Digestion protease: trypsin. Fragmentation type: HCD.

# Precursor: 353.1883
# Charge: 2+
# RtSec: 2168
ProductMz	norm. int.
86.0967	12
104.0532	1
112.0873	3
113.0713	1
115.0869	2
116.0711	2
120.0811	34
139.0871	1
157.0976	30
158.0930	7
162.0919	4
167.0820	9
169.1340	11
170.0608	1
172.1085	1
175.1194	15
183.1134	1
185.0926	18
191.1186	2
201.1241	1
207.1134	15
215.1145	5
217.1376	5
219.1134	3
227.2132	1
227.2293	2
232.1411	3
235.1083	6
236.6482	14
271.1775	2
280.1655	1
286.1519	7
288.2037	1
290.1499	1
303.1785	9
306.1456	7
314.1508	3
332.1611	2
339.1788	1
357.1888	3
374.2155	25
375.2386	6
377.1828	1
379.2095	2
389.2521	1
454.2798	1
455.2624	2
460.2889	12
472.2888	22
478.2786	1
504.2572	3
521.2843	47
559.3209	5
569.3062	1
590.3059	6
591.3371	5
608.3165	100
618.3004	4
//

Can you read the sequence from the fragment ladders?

The precursor is at m/z 353.1883, its charge is 2+, and its neutral mass is 704.362 Da.

The y series is read from the C-terminus and starts from water plus a proton (19.018):
y1 175.1194: +156.1016 = R
y2 232.1411: +57.0217 = G
y3 303.1785: +71.0374 = A
y4 374.2155: +71.0370 = A
y5 521.2843: +147.0688 = F
y6 608.3165: +87.0322 = S
Subtract the last y ion from the whole peptide (MH+): 97.05 = P

The b series goes from the N-terminus, and its starting value is a proton (1.007):
b2 185.0926: +184.0853 = tentatively P + S, order unknown
b3 332.1611: +147.0685 = F

The matched peptide reads PSFAAGR and has a calculated mass of 704.361 Da.

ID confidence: 0.99
Peak labels: {"112.0873": "imm. R-NH3", "120.0811": "imm. F", "157.0976": "a2", "158.0930": "y1-NH3", "167.0820": "b2-H2O", "175.1194": "y1", "185.0926": "b2", "191.1186": "internal-FA-CO", "207.1134": "internal-SF-CO", "215.1145": "y2-NH3", "219.1134": "internal-FA", "232.1411": "y2", "235.1083": "internal-SF", "286.1519": "y3-NH3", "290.1499": "internal-FAA", "303.1785": "y3", "306.1456": "internal-SFA", "314.1508": "b3-H2O", "332.1611": "b3", "357.1888": "y4-NH3", "374.2155": "y4", "377.1828": "internal-SFAA", "504.2572": "y5-NH3", "521.2843": "y5", "590.3059": "y6-H2O", "608.3165": "y6"}